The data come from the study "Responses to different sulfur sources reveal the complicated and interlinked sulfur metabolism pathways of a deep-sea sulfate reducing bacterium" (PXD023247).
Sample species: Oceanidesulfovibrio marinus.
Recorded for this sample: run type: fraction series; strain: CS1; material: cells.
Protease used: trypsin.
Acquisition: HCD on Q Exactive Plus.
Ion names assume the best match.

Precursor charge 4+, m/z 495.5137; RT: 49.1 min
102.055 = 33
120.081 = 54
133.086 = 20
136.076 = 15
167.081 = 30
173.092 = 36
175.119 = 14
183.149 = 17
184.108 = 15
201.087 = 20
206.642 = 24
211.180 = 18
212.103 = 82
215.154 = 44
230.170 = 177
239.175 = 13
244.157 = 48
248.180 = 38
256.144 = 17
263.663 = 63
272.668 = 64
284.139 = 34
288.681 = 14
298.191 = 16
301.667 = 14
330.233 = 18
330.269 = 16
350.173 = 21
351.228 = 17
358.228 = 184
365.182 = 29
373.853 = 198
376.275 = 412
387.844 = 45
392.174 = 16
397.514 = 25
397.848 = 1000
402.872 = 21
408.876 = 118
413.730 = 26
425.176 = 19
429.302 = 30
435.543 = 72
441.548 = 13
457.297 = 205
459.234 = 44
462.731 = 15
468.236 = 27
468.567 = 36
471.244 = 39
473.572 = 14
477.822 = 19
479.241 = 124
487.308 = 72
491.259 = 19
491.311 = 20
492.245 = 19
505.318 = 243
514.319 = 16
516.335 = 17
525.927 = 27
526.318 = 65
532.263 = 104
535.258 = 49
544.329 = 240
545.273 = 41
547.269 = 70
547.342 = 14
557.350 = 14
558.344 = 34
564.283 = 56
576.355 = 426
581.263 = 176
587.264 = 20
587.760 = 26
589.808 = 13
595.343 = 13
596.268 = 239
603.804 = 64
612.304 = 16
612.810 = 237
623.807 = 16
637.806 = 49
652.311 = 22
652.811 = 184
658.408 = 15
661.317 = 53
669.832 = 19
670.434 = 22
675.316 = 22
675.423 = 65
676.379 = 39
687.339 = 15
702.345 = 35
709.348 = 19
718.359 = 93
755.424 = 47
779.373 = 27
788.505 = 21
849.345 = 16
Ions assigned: 376.275 = y1 +K[+229.1629]; 505.318 = y2 +E; 576.355 = y3 +A; 288.681 = y3(2+); 675.423 = y4 +V; 788.505 = y5 +L; 471.244 = y6(2+) +D[+37.9469]; 564.283 = y7(2+) +W; 612.810 = y8(2+) +P; 669.832 = y9(2+) +N; 718.359 = y10(2+) +P; 358.228 = b1 +[+229.1629]-Q; 457.297 = b2 +V; 544.329 = b3 +S; 755.424 = b5 +PN; 487.308 = y2-H2O; 244.157 = y2-H2O(2+); 558.344 = y3-H2O; 462.731 = y6-NH3(2+); 603.804 = y8-H2O(2+); 661.317 = y9-NH3(2+); 709.348 = y10-H2O(2+); 526.318 = b3-H2O; 330.233 = a1; 429.302 = a2; 516.335 = a3; 491.259 = precursor-NH3(4+); 173.092 = AE-CO internal; 184.108 = PN-CO internal; 201.087 = AE internal; 212.103 = PN internal; 256.144 = PW-CO internal; 284.139 = PW internal; 102.055 = E immonium; 230.170 = intact tag
Putative IDs:
#1 [+229.1629]-QVSPNPWDLVAEK[+229.1629], carrying a calcium ion in place of two protons (+37.947 Da) at an undetermined site (prob. 0.90)
From protein: Small ribosomal subunit protein bS1 (DQK91_03295, A0A6P1ZKT8) | Taxon: Oceanidesulfovibrio marinus | Neutral mass: 1978.026 Da